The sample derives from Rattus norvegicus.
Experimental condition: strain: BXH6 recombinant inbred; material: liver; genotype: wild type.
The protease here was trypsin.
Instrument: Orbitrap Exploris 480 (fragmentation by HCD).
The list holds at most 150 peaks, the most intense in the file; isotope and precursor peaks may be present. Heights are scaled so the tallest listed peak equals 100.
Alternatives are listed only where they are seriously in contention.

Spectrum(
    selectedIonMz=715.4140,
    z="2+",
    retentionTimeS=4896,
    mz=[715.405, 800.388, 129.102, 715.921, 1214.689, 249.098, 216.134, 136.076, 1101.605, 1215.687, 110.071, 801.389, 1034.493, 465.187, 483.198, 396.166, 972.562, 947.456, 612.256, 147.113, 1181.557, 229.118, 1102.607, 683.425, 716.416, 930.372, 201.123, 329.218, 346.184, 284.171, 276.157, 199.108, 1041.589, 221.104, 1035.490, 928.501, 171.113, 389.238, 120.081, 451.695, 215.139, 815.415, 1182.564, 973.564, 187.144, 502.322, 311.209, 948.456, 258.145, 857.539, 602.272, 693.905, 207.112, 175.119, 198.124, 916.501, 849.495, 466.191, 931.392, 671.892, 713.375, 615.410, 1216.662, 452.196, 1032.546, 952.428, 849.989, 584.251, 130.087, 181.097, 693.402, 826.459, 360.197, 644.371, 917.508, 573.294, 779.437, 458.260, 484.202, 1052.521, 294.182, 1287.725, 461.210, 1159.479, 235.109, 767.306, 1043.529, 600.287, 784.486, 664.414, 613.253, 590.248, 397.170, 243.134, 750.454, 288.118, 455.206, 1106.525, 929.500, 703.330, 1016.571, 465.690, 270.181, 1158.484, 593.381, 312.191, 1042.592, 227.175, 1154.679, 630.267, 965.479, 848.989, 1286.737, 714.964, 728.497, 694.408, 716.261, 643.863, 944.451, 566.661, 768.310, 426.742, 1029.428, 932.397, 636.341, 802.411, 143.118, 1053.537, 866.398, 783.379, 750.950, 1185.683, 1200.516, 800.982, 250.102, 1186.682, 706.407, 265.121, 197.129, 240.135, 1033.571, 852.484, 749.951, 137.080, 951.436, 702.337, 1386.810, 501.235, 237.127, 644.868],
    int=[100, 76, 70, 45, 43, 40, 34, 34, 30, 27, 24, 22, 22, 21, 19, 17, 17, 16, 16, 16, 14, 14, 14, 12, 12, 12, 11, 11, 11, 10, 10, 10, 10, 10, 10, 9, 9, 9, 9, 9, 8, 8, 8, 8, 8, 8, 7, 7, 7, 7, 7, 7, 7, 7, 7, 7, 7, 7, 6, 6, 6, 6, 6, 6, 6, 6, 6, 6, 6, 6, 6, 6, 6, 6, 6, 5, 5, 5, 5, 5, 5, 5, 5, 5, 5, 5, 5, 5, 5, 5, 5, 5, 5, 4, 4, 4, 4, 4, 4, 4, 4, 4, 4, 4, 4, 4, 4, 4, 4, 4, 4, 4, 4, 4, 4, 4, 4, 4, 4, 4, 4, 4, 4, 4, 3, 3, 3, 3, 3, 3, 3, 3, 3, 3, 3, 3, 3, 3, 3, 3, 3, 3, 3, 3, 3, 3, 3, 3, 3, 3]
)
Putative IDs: {"SKLEDEILLLEK": 0.99}
Formula: C64H112N14O22
Monoisotopic mass: 1428.8076 Da
Intensity explained: 29%
From protein: Melanoma inhibitory activity protein 2 (Mia2, A0A8I5ZSK4)
Residues: 743-754
Observed mass: 1428.813 Da
Stretches of unproven order: none
Fragment ions:
129.102,y1-H2O
130.087,y1-NH3
147.113,y1
198.124,b2-H2O
199.108,b2-NH3
216.134,b2
258.145,y2-H2O
276.157,y2
311.209,b3-H2O
312.191,b3-NH3
329.218,b3
389.238,y3
458.260,b4
502.322,y4
573.294,b5
615.410,y5
671.892,y11++
702.337,b6
706.407,parent-H2O++
728.497,y6
815.415,b7
857.539,y7
928.501,b8
929.500,b8 isotope
972.562,y8
973.564,y8 isotope
1041.589,b9
1042.592,b9 isotope
1101.605,y9
1102.607,y9 isotope
1154.679,b10
1214.689,y10
1215.687,y10 isotope